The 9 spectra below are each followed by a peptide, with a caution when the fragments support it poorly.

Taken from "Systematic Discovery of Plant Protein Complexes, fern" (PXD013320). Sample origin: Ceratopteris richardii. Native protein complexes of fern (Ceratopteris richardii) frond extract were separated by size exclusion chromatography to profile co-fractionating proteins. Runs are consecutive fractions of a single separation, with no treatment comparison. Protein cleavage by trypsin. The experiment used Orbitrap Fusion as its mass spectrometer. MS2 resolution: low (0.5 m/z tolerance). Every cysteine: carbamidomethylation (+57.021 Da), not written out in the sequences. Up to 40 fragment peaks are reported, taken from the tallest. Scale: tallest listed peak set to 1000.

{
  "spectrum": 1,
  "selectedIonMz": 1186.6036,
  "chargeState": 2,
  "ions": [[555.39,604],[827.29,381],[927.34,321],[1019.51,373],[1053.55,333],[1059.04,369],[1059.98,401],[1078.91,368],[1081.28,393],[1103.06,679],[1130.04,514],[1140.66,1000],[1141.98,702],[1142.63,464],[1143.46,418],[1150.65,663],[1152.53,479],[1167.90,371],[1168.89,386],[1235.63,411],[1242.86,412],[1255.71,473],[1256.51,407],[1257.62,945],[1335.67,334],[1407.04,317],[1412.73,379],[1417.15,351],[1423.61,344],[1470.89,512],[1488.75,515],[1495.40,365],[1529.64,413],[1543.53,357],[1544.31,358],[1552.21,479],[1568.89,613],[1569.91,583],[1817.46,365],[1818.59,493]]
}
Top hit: LNFDVDVVDVDWGAGVDPAVLR isolated at M+1 [45%]; or something else [55%]
Fragment matches: y5 = 555.39 | y11 = 1140.66 | y12 = 1255.71 | y15 = 1568.89 | y15 13C = 1569.91

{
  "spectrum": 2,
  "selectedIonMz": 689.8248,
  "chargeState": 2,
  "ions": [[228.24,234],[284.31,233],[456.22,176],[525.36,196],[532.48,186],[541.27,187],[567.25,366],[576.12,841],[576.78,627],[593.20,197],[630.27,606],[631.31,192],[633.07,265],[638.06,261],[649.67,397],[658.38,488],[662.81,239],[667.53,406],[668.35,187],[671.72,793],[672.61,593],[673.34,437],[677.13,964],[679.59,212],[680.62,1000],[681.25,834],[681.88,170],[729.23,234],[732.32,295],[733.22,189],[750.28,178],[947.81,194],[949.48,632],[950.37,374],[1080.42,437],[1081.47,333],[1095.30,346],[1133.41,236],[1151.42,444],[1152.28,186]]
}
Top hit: NIAMGYVSSGN[Deamidated]HK [95%]
Modified residues: deamidation on N11; Order not fixed by the main ion series: N1-I2, G5-Y6, G10-N11, H12-K13
Fragment matches: y2 = 284.31 | y4 = 456.22 | y6 = 630.27 | y7 = 729.23 | y9 = 949.48 | y10 = 1080.42 | y11 = 1151.42 | y11(2+) = 576.12 | b2 = 228.24 | b11 = 1095.30 | y11-H2O = 1133.41 | b7-NH3 = 732.32 | y12(2+) or b6-NH3 = 633.07 | p-H2O(2+) = 680.62 | y6 13C = 631.31 | y9 13C = 950.37 | y10 13C = 1081.47 | y11 13C = 1152.28

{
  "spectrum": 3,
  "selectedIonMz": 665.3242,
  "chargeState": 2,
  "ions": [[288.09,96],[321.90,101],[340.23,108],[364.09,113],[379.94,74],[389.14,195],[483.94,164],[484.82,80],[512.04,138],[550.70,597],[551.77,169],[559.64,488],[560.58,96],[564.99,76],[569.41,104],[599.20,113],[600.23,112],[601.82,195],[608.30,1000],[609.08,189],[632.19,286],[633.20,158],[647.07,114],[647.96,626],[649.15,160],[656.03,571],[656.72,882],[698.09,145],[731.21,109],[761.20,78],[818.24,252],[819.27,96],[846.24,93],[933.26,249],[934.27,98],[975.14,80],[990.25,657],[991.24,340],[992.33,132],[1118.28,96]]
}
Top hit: NPQGN[Deamidated]GEGSVTLR [99%]
Modified residues: deamidation on N5; Order not fixed by the main ion series: G8-V10, L12-R13
Fragment matches: y2 = 288.09 | y3 = 389.14 | y6 = 632.19 | y7 = 761.20 | y8 = 818.24 | y9 = 933.26 | y10 = 990.25 | y11 = 1118.28 | y11(2+) = 559.64 | y12(2+) = 608.30 | b5 = 512.04 | b7 = 698.09 | y11-H2O(2+) = 550.70 | b3-H2O = 321.90 | b4-NH3 = 379.94 | p-H2O(2+) = 656.03 | y8 13C = 819.27 | y9 13C = 934.27 | y10 13C = 991.24

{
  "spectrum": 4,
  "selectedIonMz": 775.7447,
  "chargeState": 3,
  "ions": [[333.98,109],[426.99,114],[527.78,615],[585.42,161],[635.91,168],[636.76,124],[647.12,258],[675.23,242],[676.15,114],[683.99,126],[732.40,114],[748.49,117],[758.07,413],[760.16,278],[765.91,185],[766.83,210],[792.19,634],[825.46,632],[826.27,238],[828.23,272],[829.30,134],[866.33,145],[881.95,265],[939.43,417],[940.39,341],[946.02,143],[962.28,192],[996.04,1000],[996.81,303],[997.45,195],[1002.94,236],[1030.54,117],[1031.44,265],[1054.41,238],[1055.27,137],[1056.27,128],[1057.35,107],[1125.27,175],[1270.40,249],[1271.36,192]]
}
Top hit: WFLDIGKPVVDPEGPSPELTK isolated at M+1 [99%]
Modified residues: none; Order not fixed by the main ion series: W1-F2, G6-V10, P12-E13, G14-K21
Fragment matches: y8 = 828.23 | y10 = 1054.41 | y10(2+) = 527.78 | y11(2+) = 585.42 | y16(2+) = 825.46 | y17(2+) = 881.95 | y18(2+) = 939.43 | y19(2+) = 996.04 | b2 = 333.98 | b5 = 675.23 | b11 = 1270.40 | b11(2+) = 635.91 | a5 = 647.12 | y13(2+) or b12(2+) = 683.99 | b5 13C = 676.15 | y8 13C = 829.30 | y10 13C = 1055.27 | b11 13C = 1271.36

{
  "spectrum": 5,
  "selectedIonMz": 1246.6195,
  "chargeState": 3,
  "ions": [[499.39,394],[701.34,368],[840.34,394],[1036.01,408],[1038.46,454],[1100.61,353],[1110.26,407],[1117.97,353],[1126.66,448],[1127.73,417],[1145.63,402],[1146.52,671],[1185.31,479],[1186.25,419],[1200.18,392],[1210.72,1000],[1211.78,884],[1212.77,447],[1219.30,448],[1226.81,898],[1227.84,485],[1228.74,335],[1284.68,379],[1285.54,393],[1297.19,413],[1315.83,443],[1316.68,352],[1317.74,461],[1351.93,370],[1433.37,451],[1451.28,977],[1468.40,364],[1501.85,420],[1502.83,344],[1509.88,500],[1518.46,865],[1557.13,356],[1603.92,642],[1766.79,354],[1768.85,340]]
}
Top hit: SSTPGHPENFETPGVEVTTGPLGQGICNAVGLALAEK isolated at M+3 [30%]; or SSTPGHPENFETPGVEVTTGPLGQGICN[Deamidated]AVGLALAEK isolated at M+2 [25%]; or something else [45%]
The 1 Da shift has two readings: isotope or deamidation.
Fragment matches (top candidate): y7 = 701.34 | y11 = 1145.63 | y13 = 1315.83 | b12 = 1284.68 | b22(2+) = 1117.97 | b23(2+) = 1146.52 | b24(2+) = 1210.72 | b29(2+) = 1468.40 | y13 13C = 1316.68

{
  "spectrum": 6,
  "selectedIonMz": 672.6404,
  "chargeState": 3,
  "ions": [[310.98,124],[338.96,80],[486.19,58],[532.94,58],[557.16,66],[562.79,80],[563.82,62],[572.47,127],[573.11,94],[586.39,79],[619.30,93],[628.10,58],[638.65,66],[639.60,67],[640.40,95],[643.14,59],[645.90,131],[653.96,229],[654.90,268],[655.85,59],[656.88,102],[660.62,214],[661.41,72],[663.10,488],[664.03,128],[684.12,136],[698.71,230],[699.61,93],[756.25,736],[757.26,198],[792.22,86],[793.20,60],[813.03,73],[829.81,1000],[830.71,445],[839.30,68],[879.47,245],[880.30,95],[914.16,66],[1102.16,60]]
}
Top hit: EGAVFDGTNPSVGGDHYHR isolated at M+1 [90%]
Modified residues: none; Order not fixed by the main ion series: E1-A3, G7-N9, P10-R19
Fragment matches: y10(2+) = 562.79 | y13(2+) = 698.71 | y14(2+) = 756.25 | y15(2+) = 829.81 | y16(2+) = 879.47 | b6 = 619.30

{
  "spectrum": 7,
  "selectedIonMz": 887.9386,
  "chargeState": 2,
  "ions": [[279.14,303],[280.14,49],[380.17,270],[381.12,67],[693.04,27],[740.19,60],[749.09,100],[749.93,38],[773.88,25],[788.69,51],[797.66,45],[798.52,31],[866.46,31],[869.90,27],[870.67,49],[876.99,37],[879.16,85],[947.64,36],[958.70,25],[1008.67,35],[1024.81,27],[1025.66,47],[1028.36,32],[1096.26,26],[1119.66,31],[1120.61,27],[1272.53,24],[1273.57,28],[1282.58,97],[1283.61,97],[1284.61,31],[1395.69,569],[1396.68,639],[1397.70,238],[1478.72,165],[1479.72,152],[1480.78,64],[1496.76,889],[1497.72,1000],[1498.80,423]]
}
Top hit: LYILDYHNSYITPY [99%]
Modified residues: none; Order not fixed by the main ion series: L1-L4, D5-S9, P13-Y14
Fragment matches: y2 = 279.14 | y3 = 380.17 | y10 = 1272.53 | b9 = 1119.66 | b10 = 1282.58 | b11 = 1395.69 | b12 = 1496.76 | b12(2+) = 749.09 | b12-H2O = 1478.72 | p-H2O(2+) = 879.16 | y3 13C = 381.12 | b9 13C = 1120.61 | b10 13C = 1283.61 | b12 13C = 1497.72

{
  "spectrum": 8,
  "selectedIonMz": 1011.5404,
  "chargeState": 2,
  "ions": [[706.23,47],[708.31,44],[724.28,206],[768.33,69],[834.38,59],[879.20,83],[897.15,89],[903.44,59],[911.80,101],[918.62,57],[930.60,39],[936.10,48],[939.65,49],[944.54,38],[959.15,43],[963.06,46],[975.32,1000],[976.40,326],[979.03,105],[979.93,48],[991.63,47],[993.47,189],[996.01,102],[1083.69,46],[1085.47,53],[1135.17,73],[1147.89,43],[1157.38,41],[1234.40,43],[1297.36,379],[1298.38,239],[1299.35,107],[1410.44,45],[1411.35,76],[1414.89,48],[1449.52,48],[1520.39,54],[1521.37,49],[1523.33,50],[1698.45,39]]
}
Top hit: VSHSSLLPDGM[Oxidation]LPVAPSAVK isolated at M+1 [60%]; or something else [40%]
Fragment matches: y8 = 768.33 | y11 = 1085.47 | y13 = 1297.36 | y14 = 1410.44 | b7 = 724.28 | b10 = 993.47 | b14 = 1449.52 | b7-H2O = 706.23 | b10-H2O = 975.32 | b18-H2O(2+) = 879.20 | b10-H2O 13C = 976.40 | y13 13C = 1298.38

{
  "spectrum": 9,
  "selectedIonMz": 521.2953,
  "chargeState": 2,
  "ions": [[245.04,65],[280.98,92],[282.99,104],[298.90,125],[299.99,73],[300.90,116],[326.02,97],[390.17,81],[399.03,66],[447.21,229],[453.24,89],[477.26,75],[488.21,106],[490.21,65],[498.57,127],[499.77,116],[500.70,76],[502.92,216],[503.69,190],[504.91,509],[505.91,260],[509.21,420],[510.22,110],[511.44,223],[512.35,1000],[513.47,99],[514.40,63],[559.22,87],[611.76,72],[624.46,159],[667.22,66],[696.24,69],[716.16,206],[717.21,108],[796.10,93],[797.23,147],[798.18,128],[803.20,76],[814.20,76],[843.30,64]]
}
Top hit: PFTHALISR [75%]; or something else [25%]
Fragment matches: y4 = 488.21 | y5 = 559.22 | y6 = 696.24 | y7 = 797.23 | b6 = 667.22 | p-H2O(2+) = 512.35